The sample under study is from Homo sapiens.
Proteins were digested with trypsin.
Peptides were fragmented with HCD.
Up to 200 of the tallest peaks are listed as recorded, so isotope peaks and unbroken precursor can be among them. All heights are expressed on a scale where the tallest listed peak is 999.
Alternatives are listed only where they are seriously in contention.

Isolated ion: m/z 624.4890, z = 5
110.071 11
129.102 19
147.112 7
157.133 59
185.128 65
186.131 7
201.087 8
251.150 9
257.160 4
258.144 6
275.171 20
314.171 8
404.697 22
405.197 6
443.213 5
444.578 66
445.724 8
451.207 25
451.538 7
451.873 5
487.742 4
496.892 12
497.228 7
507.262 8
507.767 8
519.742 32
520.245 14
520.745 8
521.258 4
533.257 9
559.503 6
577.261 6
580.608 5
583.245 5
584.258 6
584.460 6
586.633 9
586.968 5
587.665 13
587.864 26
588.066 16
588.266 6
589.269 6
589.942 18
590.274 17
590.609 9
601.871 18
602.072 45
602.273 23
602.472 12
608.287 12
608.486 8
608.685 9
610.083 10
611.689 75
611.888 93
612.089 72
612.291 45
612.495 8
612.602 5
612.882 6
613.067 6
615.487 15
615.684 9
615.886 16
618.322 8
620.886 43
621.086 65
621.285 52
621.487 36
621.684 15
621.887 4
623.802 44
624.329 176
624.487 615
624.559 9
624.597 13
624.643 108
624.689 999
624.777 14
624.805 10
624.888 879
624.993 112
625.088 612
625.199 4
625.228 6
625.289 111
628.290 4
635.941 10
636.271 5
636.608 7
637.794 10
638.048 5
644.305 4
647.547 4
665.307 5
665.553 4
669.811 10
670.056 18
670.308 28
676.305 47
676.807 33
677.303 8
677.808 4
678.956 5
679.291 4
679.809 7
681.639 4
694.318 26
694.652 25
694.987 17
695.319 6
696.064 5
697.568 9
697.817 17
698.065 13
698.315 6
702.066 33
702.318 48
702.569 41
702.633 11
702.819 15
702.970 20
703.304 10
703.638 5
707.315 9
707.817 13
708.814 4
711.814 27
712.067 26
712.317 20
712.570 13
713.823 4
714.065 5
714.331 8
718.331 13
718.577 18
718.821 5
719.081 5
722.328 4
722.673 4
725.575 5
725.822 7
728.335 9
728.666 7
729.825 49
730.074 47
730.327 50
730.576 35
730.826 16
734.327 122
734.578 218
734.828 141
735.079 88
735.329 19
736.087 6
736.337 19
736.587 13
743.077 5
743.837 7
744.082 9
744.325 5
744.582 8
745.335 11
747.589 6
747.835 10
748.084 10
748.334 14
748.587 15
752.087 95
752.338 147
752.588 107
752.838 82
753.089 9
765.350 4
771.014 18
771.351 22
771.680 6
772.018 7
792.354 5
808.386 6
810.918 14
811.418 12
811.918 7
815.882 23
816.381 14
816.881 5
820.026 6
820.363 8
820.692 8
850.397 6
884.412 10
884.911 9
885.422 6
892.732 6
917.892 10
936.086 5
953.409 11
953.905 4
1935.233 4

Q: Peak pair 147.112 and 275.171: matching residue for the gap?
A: With a residue mass of 128.059, glutamine (Q) matches the gap of 128.059.

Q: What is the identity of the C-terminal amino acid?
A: Lysine, symbol K.

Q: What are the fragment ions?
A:
147.112,y1
275.171,y2
533.257,y4
808.386,y6
404.697,y6^2
519.742,y8^2
577.261,y9^2
676.305,y11^2
451.207,y11^3
496.892,y12^3
917.892,y16^2
953.409,y17^2
635.941,y17^3
678.956,y18^3
702.633,y19^3
745.335,y20^3
892.732,y24^3
587.665,y26^5
601.871,y27^5
185.128,b2
314.171,b3
443.213,b4
507.262,b9^2
815.882,b16^2
884.412,b17^2
589.942,b17^3
694.318,b20^3
771.014,b22^3
820.026,b23^3
129.102,y1-18
257.160,y2-18
258.144,y2-17
487.742,y8-64^2
644.305,y11-64^2
157.133,a2
611.689,precursor-64^5
620.886,precursor-18^5
621.086,precursor-17^5
624.487,precursor^5
110.071,immonium H
186.131,b2+i
405.197,y6^2+i
451.538,y11^3+i
451.873,y11^3+2i
497.228,y12^3+i
507.767,b9^2+i
520.245,y8^2+i
520.745,y8^2+2i
587.864,y26^5+i
588.066,y26^5+2i
588.266,y26^5+3i
590.274,b17^3+i
590.609,b17^3+2i
602.072,y27^5+i
602.273,y27^5+2i
602.472,y27^5+3i
611.888,precursor-64^5+i
612.089,precursor-64^5+2i
612.291,precursor-64^5+3i
621.285,precursor-17^5+i
621.487,precursor-17^5+2i
621.684,precursor-17^5+3i
636.271,y17^3+i
636.608,y17^3+2i
676.807,y11^2+i
677.303,y11^2+2i
677.808,y11^2+3i
679.291,y18^3+i
694.652,b20^3+i
694.987,b20^3+2i
695.319,b20^3+3i
702.970,y19^3+i
703.304,y19^3+2i
703.638,y19^3+3i
771.351,b22^3+i
771.680,b22^3+2i
772.018,b22^3+3i
816.381,b16^2+i
816.881,b16^2+2i
820.363,b23^3+i
820.692,b23^3+2i
884.911,b17^2+i
953.905,y17^2+i

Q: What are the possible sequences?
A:
- LAEEENKAKAEASSGDHPTDTEM[+15.9949]KEEQK (very high, 99%)